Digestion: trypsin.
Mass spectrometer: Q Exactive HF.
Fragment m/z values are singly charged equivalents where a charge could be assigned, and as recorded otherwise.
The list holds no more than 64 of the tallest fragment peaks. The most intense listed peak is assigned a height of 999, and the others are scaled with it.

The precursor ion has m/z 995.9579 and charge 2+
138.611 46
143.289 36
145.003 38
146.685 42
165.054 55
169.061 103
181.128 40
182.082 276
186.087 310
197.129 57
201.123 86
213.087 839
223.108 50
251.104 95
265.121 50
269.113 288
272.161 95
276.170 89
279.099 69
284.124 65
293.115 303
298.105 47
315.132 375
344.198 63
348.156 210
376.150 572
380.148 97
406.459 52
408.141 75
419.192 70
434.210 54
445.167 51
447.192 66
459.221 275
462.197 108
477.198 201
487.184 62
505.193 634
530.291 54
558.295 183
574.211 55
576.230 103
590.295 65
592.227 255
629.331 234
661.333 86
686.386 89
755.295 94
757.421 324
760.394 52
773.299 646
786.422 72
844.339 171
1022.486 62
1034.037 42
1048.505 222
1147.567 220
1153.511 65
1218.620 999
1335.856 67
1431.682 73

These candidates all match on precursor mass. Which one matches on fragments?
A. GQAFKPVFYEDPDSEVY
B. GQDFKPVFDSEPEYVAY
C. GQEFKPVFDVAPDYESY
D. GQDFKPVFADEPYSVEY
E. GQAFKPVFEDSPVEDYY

C. Count the b and y ions that match: 3 for A, 2 for B, 12 for C, 2 for D and 3 for E.

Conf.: 99%
Peak assignments:
| m/z | ion |
|---|---|
| 182.082 | y1 |
| 269.113 | y2 |
| 773.299 | y6 |
| 844.339 | y7 |
| 186.087 | b2 |
| 315.132 | b3 |
| 462.197 | b4 |
| 590.295 | b5 |
| 786.422 | b7 |
| 1048.505 | b9 |
| 1147.567 | b10 |
| 1218.620 | b11 |
| 251.104 | y2-H2O |
| 380.148 | y3-H2O |
| 755.295 | y6-H2O |
| 169.061 | b2-NH3 |
| 298.105 | b3-NH3 |
| 445.167 | b4-NH3 |
| 197.129 | internal-PV |
| 213.087 | internal-PD |
| 265.121 | internal-YE-CO |
| 276.170 | internal-FK |
| 279.099 | internal-DY |
| 284.124 | internal-APD |
| 293.115 | internal-YE |
| 344.198 | internal-PVF |
| 376.150 | internal-PDY |
| 408.141 | internal-DYE |
| 505.193 | internal-PDYE |
| 558.295 | internal-PVFDV |
| 592.227 | internal-PDYES |
| 629.331 | internal-PVFDVA |